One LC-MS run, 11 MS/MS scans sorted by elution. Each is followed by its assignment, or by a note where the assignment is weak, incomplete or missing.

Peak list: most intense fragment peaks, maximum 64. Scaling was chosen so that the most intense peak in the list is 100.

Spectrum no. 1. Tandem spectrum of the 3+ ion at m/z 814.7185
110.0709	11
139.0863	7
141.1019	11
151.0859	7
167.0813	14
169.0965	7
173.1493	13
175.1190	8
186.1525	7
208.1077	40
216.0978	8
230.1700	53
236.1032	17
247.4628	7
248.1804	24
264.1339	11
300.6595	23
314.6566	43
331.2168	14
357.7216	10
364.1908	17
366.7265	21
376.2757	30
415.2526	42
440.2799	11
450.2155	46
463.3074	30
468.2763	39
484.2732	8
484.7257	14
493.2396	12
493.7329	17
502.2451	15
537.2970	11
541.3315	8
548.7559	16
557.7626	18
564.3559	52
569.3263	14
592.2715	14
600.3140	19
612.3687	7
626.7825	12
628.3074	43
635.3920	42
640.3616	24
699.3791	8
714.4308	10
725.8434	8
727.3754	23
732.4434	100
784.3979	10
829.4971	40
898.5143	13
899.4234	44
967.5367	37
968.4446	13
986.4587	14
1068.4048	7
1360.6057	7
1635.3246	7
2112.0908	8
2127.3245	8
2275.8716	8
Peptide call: [+229.1629]-THC[+57.0215]VGDSQS[+79.9663]SASSPPATSK[+229.1629]
Certainty: 0.50
Runners-up: [+229.1629]-THC[+57.0215]VGDSQSSASS[+79.9663]PPATSK[+229.1629] (confidence 0.45)
Source protein: Zinc finger protein 335 (ZNF335, Q9H4Z2)
Species: Homo sapiens
Fragment ions, taking the likeliest candidate: [(110.0709, "imm H"), (141.1019, "int. PA-CO"), (169.0965, "int. PA"), (216.0978, "int. SQ"), (230.1700, "cleaved tag"), (314.6566, "b3++"), (331.2168, "b1"), (357.7216, "y5-H2O++"), (364.1908, "b4++"), (366.7265, "y5++"), (376.2757, "y1"), (415.2526, "y6++"), (440.2799, "a2"), (450.2155, "b6++"), (463.3074, "y2"), (468.2763, "b2"), (484.7257, "b7-H2O++"), (493.7329, "b7++"), (548.7559, "b8-H2O++"), (557.7626, "b8++"), (564.3559, "y3"), (592.2715, "b9-H3PO4++"), (600.3140, "a3"), (628.3074, "b3"), (635.3920, "y4"), (699.3791, "a4"), (714.4308, "y5-H2O"), (727.3754, "b4"), (732.4434, "y5"), (784.3979, "b5"), (829.4971, "y6"), (898.5143, "y7-H2O"), (899.4234, "b6"), (968.4446, "b7-H2O"), (986.4587, "b7")]

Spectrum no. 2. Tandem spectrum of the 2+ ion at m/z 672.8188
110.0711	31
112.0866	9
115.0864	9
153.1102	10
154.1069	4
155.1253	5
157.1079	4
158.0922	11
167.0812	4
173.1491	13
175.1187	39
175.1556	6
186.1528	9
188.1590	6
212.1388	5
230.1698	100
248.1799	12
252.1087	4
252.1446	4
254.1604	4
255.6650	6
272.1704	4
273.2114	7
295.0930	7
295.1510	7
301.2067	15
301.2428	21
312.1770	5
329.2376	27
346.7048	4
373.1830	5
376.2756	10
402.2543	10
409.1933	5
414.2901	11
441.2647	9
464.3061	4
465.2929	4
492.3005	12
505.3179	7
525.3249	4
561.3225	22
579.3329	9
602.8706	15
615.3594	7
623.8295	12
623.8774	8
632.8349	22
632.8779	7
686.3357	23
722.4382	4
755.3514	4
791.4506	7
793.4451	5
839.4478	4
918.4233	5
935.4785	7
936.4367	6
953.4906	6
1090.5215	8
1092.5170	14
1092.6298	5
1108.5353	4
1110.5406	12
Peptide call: [+229.1629]-VYS[+79.9663]PYNHR
Certainty: 0.99
Modifications: a TMT 6/10/11-plex tag on the N-terminus and phosphorylation on S3
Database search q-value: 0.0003
Source protein: E3 ubiquitin-protein ligase Topors (TOPORS, Q9NS56)
Species: Homo sapiens
Fragment ions: [(110.0711, "imm H"), (112.0866, "imm R-NH3"), (157.1079, "y1-H2O"), (158.0922, "y1-NH3"), (175.1187, "y1"), (230.1698, "cleaved tag"), (301.2428, "a1"), (312.1770, "y2"), (329.2376, "b1"), (409.1933, "y3-NH3"), (464.3061, "a2"), (492.3005, "b2"), (561.3225, "b3-H3PO4"), (623.8295, "parent-H3PO4++"), (686.3357, "y5"), (755.3514, "y6-H3PO4"), (918.4233, "y7-H3PO4"), (935.4785, "b6-H3PO4")]

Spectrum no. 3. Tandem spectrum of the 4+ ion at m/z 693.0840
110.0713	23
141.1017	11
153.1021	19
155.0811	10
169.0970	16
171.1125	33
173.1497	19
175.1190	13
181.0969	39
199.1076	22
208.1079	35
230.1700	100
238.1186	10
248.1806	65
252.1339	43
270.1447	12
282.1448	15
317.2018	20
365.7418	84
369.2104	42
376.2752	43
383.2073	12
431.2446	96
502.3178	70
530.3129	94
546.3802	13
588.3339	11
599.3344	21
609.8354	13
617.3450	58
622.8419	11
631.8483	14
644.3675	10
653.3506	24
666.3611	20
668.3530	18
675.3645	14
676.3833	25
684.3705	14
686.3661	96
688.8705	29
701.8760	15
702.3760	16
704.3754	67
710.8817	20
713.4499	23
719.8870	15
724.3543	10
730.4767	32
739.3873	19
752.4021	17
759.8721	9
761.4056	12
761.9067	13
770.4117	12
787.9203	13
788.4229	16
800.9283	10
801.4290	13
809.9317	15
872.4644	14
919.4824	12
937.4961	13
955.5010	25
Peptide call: [+229.1629]-SNVSSPAT[+79.9663]PTASSS[+79.9663]SSTTPTRK[+229.1629]
Certainty: 0.30
Runners-up: [+229.1629]-SNVSSPAT[+79.9663]PTASSSS[+79.9663]STTPTRK[+229.1629] (confidence 0.30); [+229.1629]-SNVSSPAT[+79.9663]PTASSSSS[+79.9663]TTPTRK[+229.1629] (confidence 0.20); [+229.1629]-SNVSSPAT[+79.9663]PTASSSSSTT[+79.9663]PTRK[+229.1629] (confidence 0.10)
Source protein: TP53-binding protein 1 (TP53BP1, Q12888)
Species: Homo sapiens
Fragment ions, taking the likeliest candidate: [(141.1017, "int. PA-CO"), (169.0970, "int. PA"), (171.1125, "int. PT-CO"), (181.0969, "int. PT-H2O"), (199.1076, "int. PT"), (230.1700, "cleaved tag"), (252.1339, "int. PTA-H2O"), (270.1447, "int. PTA"), (317.2018, "b1"), (365.7418, "y4++"), (376.2752, "y1"), (431.2446, "b2"), (502.3178, "a3"), (530.3129, "b3"), (588.3339, "y9-H3PO4++"), (599.3344, "b4-H2O"), (617.3450, "b4"), (631.8483, "y10-H3PO4++"), (675.3645, "y11-H3PO4++"), (676.3833, "a5"), (686.3661, "b5-H2O"), (704.3754, "b5"), (710.8817, "y12-H3PO4++"), (713.4499, "y4-NH3"), (724.3543, "y11++"), (730.4767, "y4"), (759.8721, "y12++"), (761.4056, "y13-H3PO4++"), (761.9067, "y13-H3PO4++ isotope"), (801.4290, "b6"), (809.9317, "y14-H3PO4++"), (872.4644, "b7"), (955.5010, "b8-H3PO4")]

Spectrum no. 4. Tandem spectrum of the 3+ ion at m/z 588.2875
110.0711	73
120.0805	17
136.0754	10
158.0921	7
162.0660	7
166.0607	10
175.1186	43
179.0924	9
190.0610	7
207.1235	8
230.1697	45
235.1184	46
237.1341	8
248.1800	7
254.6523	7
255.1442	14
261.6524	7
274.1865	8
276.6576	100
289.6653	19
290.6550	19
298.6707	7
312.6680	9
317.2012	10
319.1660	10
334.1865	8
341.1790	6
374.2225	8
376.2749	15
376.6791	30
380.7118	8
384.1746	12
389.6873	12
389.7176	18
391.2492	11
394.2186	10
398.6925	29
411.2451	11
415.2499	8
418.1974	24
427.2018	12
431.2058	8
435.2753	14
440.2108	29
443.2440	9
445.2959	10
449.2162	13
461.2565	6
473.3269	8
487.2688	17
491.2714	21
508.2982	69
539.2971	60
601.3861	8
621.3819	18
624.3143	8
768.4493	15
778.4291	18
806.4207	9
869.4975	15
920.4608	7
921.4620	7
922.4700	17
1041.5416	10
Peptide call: [+229.1629]-STS[+79.9663]HGDTFLPHVR
Certainty: 0.75
Runners-up: [+229.1629]-ST[+79.9663]SHGDTFLPHVR (confidence 0.20)
Source protein: FERM domain-containing protein 5 (FRMD5, Q7Z6J6)
Species: Homo sapiens
Fragment ions, taking the likeliest candidate: [(110.0711, "imm H"), (120.0805, "imm F"), (158.0921, "y1-NH3"), (175.1186, "y1"), (230.1697, "cleaved tag"), (254.6523, "y4++"), (274.1865, "y2"), (312.6680, "b4-H3PO4++"), (317.2012, "b1"), (334.1865, "int. PHV"), (341.1790, "b5-H3PO4++"), (394.2186, "y3-NH3"), (398.6925, "b6-H3PO4++"), (411.2451, "y3"), (449.2162, "b7-H3PO4++"), (487.2688, "b3-H3PO4"), (491.2714, "y4-NH3"), (508.2982, "y4"), (621.3819, "y5"), (624.3143, "y11-H3PO4++"), (768.4493, "y6"), (869.4975, "y7"), (1041.5416, "y9")]

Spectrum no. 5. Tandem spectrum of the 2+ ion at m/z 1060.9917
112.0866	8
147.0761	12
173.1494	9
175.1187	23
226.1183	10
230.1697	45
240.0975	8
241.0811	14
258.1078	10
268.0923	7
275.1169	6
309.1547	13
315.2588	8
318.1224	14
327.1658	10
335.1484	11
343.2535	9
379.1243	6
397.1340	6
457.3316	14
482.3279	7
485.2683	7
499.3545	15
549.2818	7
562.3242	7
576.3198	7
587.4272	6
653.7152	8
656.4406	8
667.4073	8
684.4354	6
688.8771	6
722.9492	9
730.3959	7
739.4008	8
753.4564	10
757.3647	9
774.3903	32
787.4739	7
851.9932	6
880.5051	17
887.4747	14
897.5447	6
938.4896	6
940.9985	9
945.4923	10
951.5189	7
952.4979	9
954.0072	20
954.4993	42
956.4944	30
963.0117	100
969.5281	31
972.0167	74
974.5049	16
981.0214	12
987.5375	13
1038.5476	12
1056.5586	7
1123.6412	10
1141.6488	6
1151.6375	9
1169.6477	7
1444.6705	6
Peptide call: [+229.1629]-LRGQS[+79.9663]TDS[+79.9663]LPQTIC[+57.0215]R
Certainty: 0.75
Runners-up: [+229.1629]-LRGQST[+79.9663]DS[+79.9663]LPQTIC[+57.0215]R (confidence 0.25)
Source protein: FERM domain-containing protein 6 (FRMD6, Q96NE9)
Species: Homo sapiens
Fragment ions, taking the likeliest candidate: [(112.0866, "imm R-NH3"), (175.1187, "y1"), (230.1697, "cleaved tag"), (309.1547, "int. PQT-H2O"), (315.2588, "a1"), (318.1224, "y2-NH3"), (327.1658, "int. PQT"), (335.1484, "y2"), (343.2535, "b1"), (482.3279, "b2-NH3"), (485.2683, "b7-H3PO4++"), (499.3545, "b2"), (549.2818, "y4"), (656.4406, "a4"), (667.4073, "b4-NH3"), (684.4354, "b4"), (753.4564, "b5-H3PO4"), (757.3647, "y6-NH3"), (774.3903, "y6"), (887.4747, "y7"), (956.4944, "y8-H3PO4"), (969.5281, "b7-H3PO4")]

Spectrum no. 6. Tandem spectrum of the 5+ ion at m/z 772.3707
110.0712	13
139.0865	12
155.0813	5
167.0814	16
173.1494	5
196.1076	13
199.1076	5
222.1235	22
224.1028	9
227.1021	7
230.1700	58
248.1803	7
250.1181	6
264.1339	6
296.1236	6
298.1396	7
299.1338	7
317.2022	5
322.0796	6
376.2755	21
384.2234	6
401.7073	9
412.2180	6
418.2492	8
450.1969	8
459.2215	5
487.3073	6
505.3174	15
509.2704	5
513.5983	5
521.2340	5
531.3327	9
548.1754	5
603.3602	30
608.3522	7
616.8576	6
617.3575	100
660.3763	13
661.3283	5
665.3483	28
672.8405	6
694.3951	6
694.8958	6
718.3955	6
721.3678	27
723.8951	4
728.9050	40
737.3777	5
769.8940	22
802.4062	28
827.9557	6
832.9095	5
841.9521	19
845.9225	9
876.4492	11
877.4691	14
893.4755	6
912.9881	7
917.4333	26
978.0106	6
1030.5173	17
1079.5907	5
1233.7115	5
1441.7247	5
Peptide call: [+229.1629]-STLESEK[+229.1629]PGS[+79.9663]PEAAETS[+79.9663]PPSNIIDHC[+57.0215]EK[+229.1629]
Certainty: 0.85
Runners-up: [+229.1629]-STLESEK[+229.1629]PGS[+79.9663]PEAAET[+79.9663]SPPSNIIDHC[+57.0215]EK[+229.1629] (confidence 0.15)
Modifications: a TMT 6/10/11-plex tag on the N-terminus, a TMT 6/10/11-plex tag on K7, phosphorylation on S10, phosphorylation on S17, carbamidomethylation on C26 and a TMT 6/10/11-plex tag on K28
Source protein: Remodeling and spacing factor 1 (RSF1, Q96T23)
Species: Homo sapiens
Fragment ions, taking the likeliest candidate: [(110.0712, "imm H"), (155.0813, "int. PG"), (199.1076, "int. PE-CO"), (227.1021, "int. PE"), (230.1700, "cleaved tag"), (298.1396, "int. PEA"), (299.1338, "int. PSN"), (317.2022, "b1"), (322.0796, "int. PGS[+79.9663]"), (376.2755, "y1"), (401.7073, "y4++"), (412.2180, "int. PSNI"), (418.2492, "b2"), (459.2215, "y5++"), (487.3073, "y2-H2O"), (505.3174, "y2"), (509.2704, "int. PPSNI"), (513.5983, "y11+++"), (531.3327, "b3"), (548.1754, "int. PGS[+79.9663]PE"), (608.3522, "b7-H2O++"), (617.3575, "b7++"), (660.3763, "b4"), (665.3483, "y3"), (672.8405, "y9++"), (694.3951, "b9++"), (694.8958, "b9++ isotope"), (721.3678, "y10++"), (728.9050, "b10-H3PO4++"), (769.8940, "y11++"), (802.4062, "y4"), (841.9521, "b12-H3PO4++"), (876.4492, "b6"), (877.4691, "b13-H3PO4++"), (912.9881, "b14-H3PO4++"), (917.4333, "y5"), (1030.5173, "y6"), (1233.7115, "b7"), (1441.7247, "y10")]

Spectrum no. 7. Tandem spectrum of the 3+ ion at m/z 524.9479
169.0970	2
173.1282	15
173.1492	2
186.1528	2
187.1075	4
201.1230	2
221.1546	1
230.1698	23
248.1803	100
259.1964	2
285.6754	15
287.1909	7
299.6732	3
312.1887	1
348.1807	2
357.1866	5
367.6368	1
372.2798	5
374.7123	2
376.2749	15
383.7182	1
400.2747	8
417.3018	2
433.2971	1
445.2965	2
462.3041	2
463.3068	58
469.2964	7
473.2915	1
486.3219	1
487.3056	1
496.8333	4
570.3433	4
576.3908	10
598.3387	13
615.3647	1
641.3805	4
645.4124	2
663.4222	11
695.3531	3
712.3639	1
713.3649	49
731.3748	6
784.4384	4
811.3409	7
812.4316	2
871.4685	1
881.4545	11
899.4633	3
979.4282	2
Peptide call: [+229.1629]-GLS[+79.9663]EDVSISK[+229.1629]
Certainty: 0.99
Modifications: a TMT 6/10/11-plex tag on the N-terminus, phosphorylation on S3 and a TMT 6/10/11-plex tag on K10
Source protein: 116 kDa U5 small nuclear ribonucleoprotein component (EFTUD2, Q15029)
Species: Homo sapiens
Fragment ions: [(169.0970, "int. VS-H2O"), (173.1282, "int. SI-CO"), (187.1075, "int. VS"), (201.1230, "int. SI"), (230.1698, "cleaved tag"), (259.1964, "a1"), (287.1909, "b1"), (372.2798, "a2"), (376.2749, "y1"), (400.2747, "b2"), (445.2965, "y2-H2O"), (463.3068, "y2"), (469.2964, "b3-H3PO4"), (576.3908, "y3"), (598.3387, "b4-H3PO4"), (645.4124, "y4-H2O"), (663.4222, "y4"), (713.3649, "b5-H3PO4"), (811.3409, "b5"), (812.4316, "b6-H3PO4"), (899.4633, "b7-H3PO4"), (979.4282, "b7-H2O")]

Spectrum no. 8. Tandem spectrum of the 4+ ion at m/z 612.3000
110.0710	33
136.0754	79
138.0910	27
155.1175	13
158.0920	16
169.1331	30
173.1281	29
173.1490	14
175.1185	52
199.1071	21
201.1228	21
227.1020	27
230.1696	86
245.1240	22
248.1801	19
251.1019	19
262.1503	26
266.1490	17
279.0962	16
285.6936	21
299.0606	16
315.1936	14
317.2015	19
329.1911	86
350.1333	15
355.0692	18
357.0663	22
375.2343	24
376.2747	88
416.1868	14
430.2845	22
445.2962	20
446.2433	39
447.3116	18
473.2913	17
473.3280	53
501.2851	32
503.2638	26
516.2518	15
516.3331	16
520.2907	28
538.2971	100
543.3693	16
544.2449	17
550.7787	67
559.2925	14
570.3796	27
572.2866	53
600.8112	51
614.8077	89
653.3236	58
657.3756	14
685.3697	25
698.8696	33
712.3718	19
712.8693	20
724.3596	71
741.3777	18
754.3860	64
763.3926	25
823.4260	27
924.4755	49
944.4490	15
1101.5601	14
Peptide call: [+229.1629]-TDGS[+79.9663]ISGDRQPVTVADYISR
Certainty: 0.85
Runners-up: [+229.1629]-TDGSIS[+79.9663]GDRQPVTVADYISR (confidence 0.15)
Modifications: a TMT 6/10/11-plex tag on the N-terminus and phosphorylation on S4
Source protein: RNA-binding protein FXR2 (FXR2, P51116)
Species: Homo sapiens
Fragment ions, taking the likeliest candidate: [(136.0754, "imm Y"), (158.0920, "y1-NH3"), (173.1281, "int. IS-CO"), (175.1185, "y1"), (201.1228, "int. IS"), (230.1696, "cleaved tag"), (245.1240, "y2-NH3"), (251.1019, "int. DY-CO"), (262.1503, "y2"), (279.0962, "int. DY"), (350.1333, "int. ADY"), (375.2343, "y3"), (416.1868, "int. SGDR"), (446.2433, "b2"), (503.2638, "b3"), (520.2907, "y4-H2O"), (538.2971, "y4"), (550.7787, "b9-H3PO4++"), (572.2866, "b4-H3PO4"), (614.8077, "b10-H3PO4++"), (653.3236, "y5"), (685.3697, "b5-H3PO4"), (712.8693, "b12-H3PO4++"), (724.3596, "y6"), (763.3926, "b13-H3PO4++"), (823.4260, "y7"), (924.4755, "y8"), (944.4490, "b8-H3PO4")]

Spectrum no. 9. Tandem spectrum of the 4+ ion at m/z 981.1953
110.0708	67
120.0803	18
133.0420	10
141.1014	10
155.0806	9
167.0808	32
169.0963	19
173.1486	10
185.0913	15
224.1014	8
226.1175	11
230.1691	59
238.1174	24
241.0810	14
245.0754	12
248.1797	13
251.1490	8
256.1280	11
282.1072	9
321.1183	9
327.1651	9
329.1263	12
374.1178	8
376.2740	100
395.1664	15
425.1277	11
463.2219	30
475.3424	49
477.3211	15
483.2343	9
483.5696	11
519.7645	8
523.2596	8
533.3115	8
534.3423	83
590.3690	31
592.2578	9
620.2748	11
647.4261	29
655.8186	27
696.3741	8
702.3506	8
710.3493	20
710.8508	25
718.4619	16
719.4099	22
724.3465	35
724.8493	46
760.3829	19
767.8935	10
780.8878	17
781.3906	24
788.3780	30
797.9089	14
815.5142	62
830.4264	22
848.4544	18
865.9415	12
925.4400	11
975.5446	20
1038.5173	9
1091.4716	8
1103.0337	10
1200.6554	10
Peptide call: [+42.0106]-AEPSAATQSHSISSSSFGAEPSAPGGGGS[+79.9663]PGAC[+57.0215]PALGTK[+229.1629]
Certainty: 0.35
Runners-up: [+42.0106]-AEPSAAT[+79.9663]QSHSISSSSFGAEPSAPGGGGSPGAC[+57.0215]PALGTK[+229.1629] (confidence 0.15); [+42.0106]-AEPS[+79.9663]AATQSHSISSSSFGAEPSAPGGGGSPGAC[+57.0215]PALGTK[+229.1629] (confidence 0.10); [+42.0106]-AEPSAATQSHS[+79.9663]ISSSSFGAEPSAPGGGGSPGAC[+57.0215]PALGTK[+229.1629] (confidence 0.10)
Fragment ions, taking the likeliest candidate: [(110.0708, "imm H"), (120.0803, "imm F"), (133.0420, "imm C(cam)"), (226.1175, "int. APG"), (230.1691, "cleaved tag"), (238.1174, "int. PSA-H2O"), (256.1280, "int. PSA"), (327.1651, "int. PSAA"), (329.1263, "int. AC[+57.0215]P"), (376.2740, "y1"), (477.3211, "y2"), (534.3423, "y3"), (647.4261, "y4"), (718.4619, "y5"), (797.9089, "y16-H3PO4++"), (815.5142, "y6"), (975.5446, "y7"), (1091.4716, "b11-H2O"), (1200.6554, "y10")]

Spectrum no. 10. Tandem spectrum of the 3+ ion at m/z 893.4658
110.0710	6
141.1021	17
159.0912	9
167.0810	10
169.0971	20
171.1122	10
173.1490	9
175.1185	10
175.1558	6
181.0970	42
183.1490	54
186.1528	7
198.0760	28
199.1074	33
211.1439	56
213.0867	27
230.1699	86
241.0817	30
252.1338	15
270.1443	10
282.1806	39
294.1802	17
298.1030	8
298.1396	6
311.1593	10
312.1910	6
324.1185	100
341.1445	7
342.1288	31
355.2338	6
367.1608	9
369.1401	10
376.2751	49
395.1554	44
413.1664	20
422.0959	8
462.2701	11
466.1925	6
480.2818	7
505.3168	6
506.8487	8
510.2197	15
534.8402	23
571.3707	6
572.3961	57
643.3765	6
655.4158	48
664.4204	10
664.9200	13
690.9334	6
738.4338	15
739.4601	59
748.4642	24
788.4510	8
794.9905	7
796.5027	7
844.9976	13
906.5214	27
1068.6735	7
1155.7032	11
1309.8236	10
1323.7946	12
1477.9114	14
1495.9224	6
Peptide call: [+42.0106]-S[+79.9663]ETAPLAPTIPAPAEK[+229.1629]T[+79.9663]PVK[+229.1629]
Certainty: 0.85
Runners-up: [+42.0106]-SET[+79.9663]APLAPTIPAPAEK[+229.1629]T[+79.9663]PVK[+229.1629] (confidence 0.15)
Modifications: acetylation on the N-terminus, phosphorylation on S1, a TMT 6/10/11-plex tag on K16, phosphorylation on T17 and a TMT 6/10/11-plex tag on K20
Source protein: Histone H1.3 (H1-3, P16402)
Species: Homo sapiens
Fragment ions, taking the likeliest candidate: [(230.1699, "cleaved tag"), (241.0817, "b2-H3PO4"), (252.1338, "int. TAP-H2O"), (270.1443, "int. TAP"), (282.1806, "int. APL"), (294.1802, "int. PTI-H2O"), (298.1396, "int. PAE"), (312.1910, "int. PTI"), (342.1288, "b3-H3PO4"), (376.2751, "y1"), (413.1664, "b4-H3PO4"), (422.0959, "b3-H2O"), (480.2818, "int. PLAPT"), (506.8487, "y5-H3PO4++"), (510.2197, "b5-H3PO4"), (571.3707, "y6-H3PO4++"), (572.3961, "y3"), (655.4158, "y8-H3PO4++"), (690.9334, "y9-H3PO4++"), (739.4601, "y10-H3PO4++"), (788.4510, "y10++"), (844.9976, "y11++"), (1309.8236, "y8-H3PO4"), (1477.9114, "y10-H3PO4")]

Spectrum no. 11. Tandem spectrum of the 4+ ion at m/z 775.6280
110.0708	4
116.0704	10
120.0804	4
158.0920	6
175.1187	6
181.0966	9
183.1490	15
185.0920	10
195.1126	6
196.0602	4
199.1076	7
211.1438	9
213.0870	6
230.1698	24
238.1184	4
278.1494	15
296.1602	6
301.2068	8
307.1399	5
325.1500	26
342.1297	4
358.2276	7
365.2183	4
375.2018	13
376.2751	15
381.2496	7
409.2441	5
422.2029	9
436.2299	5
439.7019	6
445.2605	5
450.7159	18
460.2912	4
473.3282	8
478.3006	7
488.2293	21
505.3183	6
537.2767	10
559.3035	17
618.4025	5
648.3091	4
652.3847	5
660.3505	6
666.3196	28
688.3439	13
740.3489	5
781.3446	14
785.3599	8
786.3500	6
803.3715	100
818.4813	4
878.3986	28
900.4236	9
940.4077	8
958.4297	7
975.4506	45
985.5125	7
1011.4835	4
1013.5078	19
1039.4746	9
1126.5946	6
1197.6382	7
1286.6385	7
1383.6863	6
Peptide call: [+229.1629]-AGSNEDPILAPSGT[+79.9663]PPPTIPPDETFGGR
Certainty: 0.70
Runners-up: [+229.1629]-AGSNEDPILAPS[+79.9663]GTPPPTIPPDETFGGR (confidence 0.25)
Source protein: Proline-, glutamic acid- and leucine-rich protein 1 (PELP1, Q8IZL8)
Species: Homo sapiens
Fragment ions, taking the likeliest candidate: [(120.0804, "imm F"), (158.0920, "y1-NH3"), (175.1187, "y1"), (181.0966, "int. PT-H2O"), (183.1490, "int. PI-CO"), (185.0920, "int. PS"), (195.1126, "int. PP"), (199.1076, "int. PT"), (211.1438, "int. PI"), (213.0870, "int. DP"), (230.1698, "cleaved tag"), (278.1494, "int. PPT-H2O"), (296.1602, "int. PPT"), (301.2068, "b1"), (325.1500, "y6-NH3++"), (342.1297, "int. EDP"), (358.2276, "b2"), (409.2441, "int. PPTI"), (436.2299, "y4"), (439.7019, "y8++"), (445.2605, "b3"), (488.2293, "y9++"), (537.2767, "y5"), (559.3035, "b4"), (648.3091, "y6-H2O"), (660.3505, "a5"), (666.3196, "y6"), (688.3439, "b5"), (781.3446, "y7"), (785.3599, "b6-H2O"), (786.3500, "b6-NH3"), (803.3715, "b6"), (878.3986, "y8"), (900.4236, "b7"), (958.4297, "y9-NH3"), (975.4506, "y9"), (985.5125, "a8"), (1013.5078, "b8"), (1126.5946, "b9"), (1197.6382, "b10"), (1286.6385, "y12"), (1383.6863, "y13")]

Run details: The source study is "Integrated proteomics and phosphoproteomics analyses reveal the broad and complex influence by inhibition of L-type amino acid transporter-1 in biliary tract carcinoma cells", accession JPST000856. The biological source of the sample is Homo sapiens. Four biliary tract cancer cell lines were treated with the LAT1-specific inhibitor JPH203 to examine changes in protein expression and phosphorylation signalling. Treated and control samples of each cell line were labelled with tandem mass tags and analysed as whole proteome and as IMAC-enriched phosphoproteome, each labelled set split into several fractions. Experimental condition: strain: HuCCT1; material: biliary tract cancer cells; extract: IMAC phosphopeptide enrichment. Proteolysis: trypsin. Data were collected on Q Exactive.